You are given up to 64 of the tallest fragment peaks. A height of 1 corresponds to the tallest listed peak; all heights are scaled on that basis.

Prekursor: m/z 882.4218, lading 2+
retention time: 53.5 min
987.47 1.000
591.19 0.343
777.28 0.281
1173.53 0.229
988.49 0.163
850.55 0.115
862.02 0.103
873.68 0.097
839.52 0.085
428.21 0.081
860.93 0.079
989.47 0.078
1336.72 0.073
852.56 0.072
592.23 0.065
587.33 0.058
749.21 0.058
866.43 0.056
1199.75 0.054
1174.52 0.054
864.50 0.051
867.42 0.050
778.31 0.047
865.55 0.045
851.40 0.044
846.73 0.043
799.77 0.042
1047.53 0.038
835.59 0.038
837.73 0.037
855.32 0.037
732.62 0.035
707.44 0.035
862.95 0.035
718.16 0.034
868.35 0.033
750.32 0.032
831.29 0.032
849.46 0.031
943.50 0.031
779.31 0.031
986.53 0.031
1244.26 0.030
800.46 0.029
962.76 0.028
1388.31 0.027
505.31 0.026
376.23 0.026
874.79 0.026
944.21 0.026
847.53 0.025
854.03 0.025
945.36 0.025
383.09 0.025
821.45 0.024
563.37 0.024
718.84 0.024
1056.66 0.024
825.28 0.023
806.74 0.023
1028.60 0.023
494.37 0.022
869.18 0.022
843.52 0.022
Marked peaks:
y(1) +K[TMT6plex]	376.23
y(2) +E	505.31
y(6)	987.47
y(7) +W	1173.53
y(8) +Y	1336.72
b(3) +C[Nethylmaleimide]AQ	428.21
b(4) +Y	591.19
b(5) +W	777.28
prec-H2O++	873.68
b(4) iso1	592.23
b(5) iso1	778.31
y(6) iso1	988.49
y(7) iso1	1174.52
Assignment: C[Nethylmaleimide]AQYWPQQEEK[TMT6plex]
Assignment confidence: 99%
Other candidates: n/a
PTMs: N-ethylmaleimide on C1 and a TMT 6/10/11-plex tag on K11
Mass error: +5.8 ppm
Protein match: Tyrosine-protein phosphatase non-receptor type 1 (Ptpn1, P35821)
Species: Mus musculus
Neutral mass: 1762.829 Da

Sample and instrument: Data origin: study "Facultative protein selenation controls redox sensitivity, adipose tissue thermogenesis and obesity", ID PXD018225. In terms of species, the sample is from Mus musculus. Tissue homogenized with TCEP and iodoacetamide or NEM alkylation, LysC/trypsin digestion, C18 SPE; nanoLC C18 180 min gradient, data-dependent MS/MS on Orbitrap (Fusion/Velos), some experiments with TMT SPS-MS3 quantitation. Protein digestion was performed with trypsin. The peptide ions were fragmented by CID; the mass spectrometer was LTQ Orbitrap Velos. Low-resolution MS/MS; allow 0.5 m/z on fragment masses.